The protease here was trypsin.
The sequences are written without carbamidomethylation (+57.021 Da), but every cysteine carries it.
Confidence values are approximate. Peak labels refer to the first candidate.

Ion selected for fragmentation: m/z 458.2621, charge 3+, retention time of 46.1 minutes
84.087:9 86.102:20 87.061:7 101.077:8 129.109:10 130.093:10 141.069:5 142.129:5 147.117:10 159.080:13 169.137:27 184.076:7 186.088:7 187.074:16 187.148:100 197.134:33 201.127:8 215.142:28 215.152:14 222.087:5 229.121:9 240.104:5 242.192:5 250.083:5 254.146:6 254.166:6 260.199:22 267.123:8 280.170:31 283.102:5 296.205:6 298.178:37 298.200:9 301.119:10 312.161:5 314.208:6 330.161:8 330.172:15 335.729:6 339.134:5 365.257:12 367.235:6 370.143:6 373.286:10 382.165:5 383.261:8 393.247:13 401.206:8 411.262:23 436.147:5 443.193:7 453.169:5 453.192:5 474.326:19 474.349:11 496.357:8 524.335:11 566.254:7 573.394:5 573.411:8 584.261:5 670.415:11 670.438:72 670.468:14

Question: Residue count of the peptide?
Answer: It has 13 residues.

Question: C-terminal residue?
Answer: Lysine, symbol K.

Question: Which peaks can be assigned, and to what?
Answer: y(1) +K = 147.117 | y(2) +L = 260.199 | y(3) +L = 373.286 | y(3)²⁺ = 187.148 | y(4) +T = 474.326 | y(5) +V = 573.394 | y(6) +P = 670.438 | y(6)²⁺ = 335.729 | b(2) +TI = 215.142 | b(3) +D = 330.161 | b(4) +A = 401.206 | y(2)-H2O = 242.192 | b(2)-H2O = 197.134 | b(3)-H2O = 312.161 | b(6)-H2O = 584.261 | internal TPV-H2O = 280.170 | internal TPV = 298.178 | internal DAN = 301.119 | internal VTL = 314.208 | internal PVTL = 411.262

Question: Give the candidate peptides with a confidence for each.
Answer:
1. TIDANSTPVTLLK [very high]

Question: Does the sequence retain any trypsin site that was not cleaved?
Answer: There are none.

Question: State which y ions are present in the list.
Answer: y1, y2, y3, y4, y5 and y6.

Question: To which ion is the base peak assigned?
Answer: m/z 187.148 = y(3)²⁺; the last 3 residues (LLK), charge 2+.

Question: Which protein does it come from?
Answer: Large ribosomal subunit protein uL3 (rplC, P56031, Helicobacter pylori), residues 13 to 25.